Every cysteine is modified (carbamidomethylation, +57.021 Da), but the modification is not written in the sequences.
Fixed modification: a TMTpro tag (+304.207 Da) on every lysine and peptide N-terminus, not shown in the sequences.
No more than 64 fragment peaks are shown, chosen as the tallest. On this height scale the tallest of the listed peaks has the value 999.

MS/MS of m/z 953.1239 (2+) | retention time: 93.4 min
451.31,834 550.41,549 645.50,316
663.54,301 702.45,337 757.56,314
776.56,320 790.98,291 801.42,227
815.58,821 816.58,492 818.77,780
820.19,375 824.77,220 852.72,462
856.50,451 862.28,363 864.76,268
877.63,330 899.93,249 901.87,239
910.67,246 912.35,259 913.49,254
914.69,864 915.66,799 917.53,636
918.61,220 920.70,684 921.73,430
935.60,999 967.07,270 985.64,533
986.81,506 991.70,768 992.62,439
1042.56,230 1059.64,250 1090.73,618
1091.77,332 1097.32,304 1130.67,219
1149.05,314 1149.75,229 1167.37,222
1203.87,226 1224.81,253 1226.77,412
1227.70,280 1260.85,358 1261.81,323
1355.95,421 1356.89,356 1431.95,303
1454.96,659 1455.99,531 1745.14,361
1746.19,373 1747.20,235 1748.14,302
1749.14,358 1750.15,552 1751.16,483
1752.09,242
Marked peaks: 451.31 is y1, 550.41 is y2, 663.54 is y3, 776.56 is y4, 920.70 is y6, 991.70 is y7, 1090.73 is y8, 1203.87 is y9, 1260.85 is y10, 645.50 is b4, 702.45 is b5, 815.58 is b6, 914.69 is b7, 985.64 is b8, 1042.56 is b9, 1355.95 is b12, 1454.96 is b13, 1224.81 is b11-H2O, 816.58 is b6 isotope, 921.73 is y6 isotope, 992.62 is y7 isotope, 1091.77 is y8 isotope, 1261.81 is y10 isotope, 1356.89 is b12 isotope, 1455.99 is b13 isotope
Peptide: GLGLGIVAGSLLVK [near certain, 99%]
PTMs: only the fixed ones
Calculated mass: 1904.2320 Da
Mass error: +0.7 ppm
Intensity explained: 46%
Organism: Homo sapiens
Order taken from the database: G1-L4

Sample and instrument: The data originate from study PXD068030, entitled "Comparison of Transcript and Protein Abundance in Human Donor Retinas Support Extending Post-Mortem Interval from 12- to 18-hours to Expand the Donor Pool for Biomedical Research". Species of origin: Homo sapiens. Sample details: material: retina (macular punch inferior to fovea); mixed in multiplex: post-mortem interval 12 h and 18 h, 7 donors; fraction: high pH fraction 40% acetonitrile. Proteolytic enzyme: trypsin. Fragmentation by CID; spectra measured on Orbitrap Eclipse. Fragments were measured at unit resolution, so match them within 0.5 m/z.